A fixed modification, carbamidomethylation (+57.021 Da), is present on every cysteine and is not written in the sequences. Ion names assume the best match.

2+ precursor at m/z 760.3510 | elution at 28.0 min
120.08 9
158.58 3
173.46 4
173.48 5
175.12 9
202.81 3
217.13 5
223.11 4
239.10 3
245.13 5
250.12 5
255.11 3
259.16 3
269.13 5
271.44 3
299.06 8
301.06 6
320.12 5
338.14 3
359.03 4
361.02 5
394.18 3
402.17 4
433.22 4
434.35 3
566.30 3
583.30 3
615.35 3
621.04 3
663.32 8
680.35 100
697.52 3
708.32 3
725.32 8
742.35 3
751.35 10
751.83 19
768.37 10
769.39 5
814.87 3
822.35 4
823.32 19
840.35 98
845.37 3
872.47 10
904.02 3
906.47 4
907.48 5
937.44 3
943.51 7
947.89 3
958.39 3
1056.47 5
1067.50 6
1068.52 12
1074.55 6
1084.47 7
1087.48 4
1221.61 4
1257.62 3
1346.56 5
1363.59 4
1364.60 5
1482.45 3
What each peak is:
ion	m/z
imm. F	120.08
y1	175.12
internal-PF-28	217.13
internal-PF	245.13
b3	433.22
y4	583.30
y5-17	663.32
y5	680.35
b5	725.32
p-18^2	751.35
p-17^2	751.83
b6-18	822.35
b6-17	823.32
b6	840.35
a8	1056.47
b8	1084.47
y8	1087.48
y10-17	1346.56
y10	1363.59
y10 isotope	1364.60
Match: RFEYEDPFFNR [0.99]
Mods: none; Precursor error: -1.1 ppm; Matched intensity: 63%; Backbone bonds with an ion: 7 of 10; Organism: Mus musculus; Order not shown by the fragments: F2-E3, Y4-E5, F9-N10

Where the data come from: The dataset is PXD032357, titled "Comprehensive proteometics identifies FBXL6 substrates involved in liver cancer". The sample was sourced from Mus musculus. Sample conditions: material: liver tissue; health: normal tissue. The digesting enzyme was trypsin. Run on Orbitrap Fusion, fragmented with HCD.